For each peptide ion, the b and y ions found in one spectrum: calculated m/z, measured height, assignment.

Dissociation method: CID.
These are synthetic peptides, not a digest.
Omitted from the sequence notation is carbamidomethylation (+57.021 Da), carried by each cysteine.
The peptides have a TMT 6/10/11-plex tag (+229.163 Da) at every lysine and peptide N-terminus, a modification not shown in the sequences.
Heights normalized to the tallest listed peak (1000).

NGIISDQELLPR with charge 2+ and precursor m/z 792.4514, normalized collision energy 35
272.172   70 = y2,
344.213   90 = b1,
385.256   30 = y3,
401.235   150 = b2,
498.340   270 = y4,
514.319   350 = b3,
620.848   10 = y11 2+,
627.403   240 = b4,
714.435   90 = b5,
755.441   1000 = y6,
829.462   800 = b6,
870.468   70 = y7,
957.520   270 = b7,
1070.584   330 = y9,
1086.563   260 = b8,
1183.668   50 = y10,
1199.647   160 = b9,
1240.690   140 = y11,
1312.731   160 = b10,
1409.784   50 = b11

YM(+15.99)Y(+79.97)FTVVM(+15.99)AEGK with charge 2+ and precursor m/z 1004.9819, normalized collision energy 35
376.276   440 = y1,
393.234   420 = b1,
433.297   1000 = y2,
489.778   70 = y7 2+,
540.269   160 = b2,
562.340   230 = y3,
613.836   30 = y9 2+,
633.377   570 = y4,
735.351   30 = y10 2+,
780.412   600 = y5,
783.299   150 = b3,
808.869   20 = y11 2+,
879.481   890 = y6,
930.367   380 = b4,
978.549   500 = y7,
1031.415   130 = b5,
1079.597   270 = y8,
1130.483   400 = b6,
1226.665   180 = y9,
1229.552   830 = b7,
1376.587   210 = b8,
1447.624   160 = b9,
1469.695   160 = y10,
1576.667   470 = b10,
1616.730   160 = y11,
1633.688   220 = b11

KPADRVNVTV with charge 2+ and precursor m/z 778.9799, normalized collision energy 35
513.827   160 = b5 2+,
563.361   60 = b6 2+,
587.428   880 = b1,
620.382   340 = b7 2+,
669.917   360 = b8 2+,
684.481   50 = b2,
687.415   1000 = y6,
720.440   400 = b9 2+,
755.518   50 = b3,
802.442   30 = y7,
870.545   940 = b4,
873.479   20 = y8,
970.532   920 = y9,
1026.646   10 = b5,
1239.757   10 = b7,
1338.826   20 = b8